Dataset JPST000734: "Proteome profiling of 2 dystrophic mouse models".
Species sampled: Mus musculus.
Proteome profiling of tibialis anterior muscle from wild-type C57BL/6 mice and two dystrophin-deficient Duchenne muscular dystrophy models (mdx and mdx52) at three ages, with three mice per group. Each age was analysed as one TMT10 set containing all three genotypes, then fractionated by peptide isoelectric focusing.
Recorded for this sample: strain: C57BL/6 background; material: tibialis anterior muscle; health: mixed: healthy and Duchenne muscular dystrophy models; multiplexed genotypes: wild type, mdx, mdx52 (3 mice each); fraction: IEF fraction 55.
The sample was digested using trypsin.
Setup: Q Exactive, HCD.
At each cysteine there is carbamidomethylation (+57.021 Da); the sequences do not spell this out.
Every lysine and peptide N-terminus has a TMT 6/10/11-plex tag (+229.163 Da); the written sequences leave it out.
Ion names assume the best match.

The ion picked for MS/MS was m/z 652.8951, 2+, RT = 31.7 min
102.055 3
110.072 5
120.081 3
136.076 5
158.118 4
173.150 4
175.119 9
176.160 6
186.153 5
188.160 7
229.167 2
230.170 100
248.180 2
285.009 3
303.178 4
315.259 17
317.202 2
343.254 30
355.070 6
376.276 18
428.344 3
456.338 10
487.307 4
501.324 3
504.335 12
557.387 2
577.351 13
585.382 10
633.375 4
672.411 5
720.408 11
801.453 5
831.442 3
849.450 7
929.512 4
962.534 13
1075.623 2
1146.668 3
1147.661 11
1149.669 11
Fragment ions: 376.28 y1+ +K; 504.34 y2+ +Q; 633.38 y3+ +E; 720.41 y4+ +S; 849.45 y5+ +E; 962.53 y6+ +I; 343.25 b1+ +I; 456.34 b2+ +I; 585.38 b3+ +E; 672.41 b4+ +S; 801.45 b5+ +E; 929.51 b6+ +Q; 487.31 y2-NH3+; 831.44 y5-H2O+; 315.26 a1+; 428.34 a2+; 557.39 a3+; 102.06 imm E; 230.17 intact tag
Best candidate: IIESEQK, probability 0.99
Mods: only the fixed ones | Molecular formula: C52[13C]8H103N11[15N]2O18 | Calculated monoisotopic mass: 1303.7753 Da | Error: +0.3 ppm | Share of listed intensity explained: 70% | Cleavages seen: 6 of 6 | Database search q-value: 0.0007 | Protein: Cytospin-A (Specc1l, Q2KN98) | Location: 548-554 | Organism: Mus musculus | Neutral mass: 1303.776 Da | Residues whose order the peaks leave open: none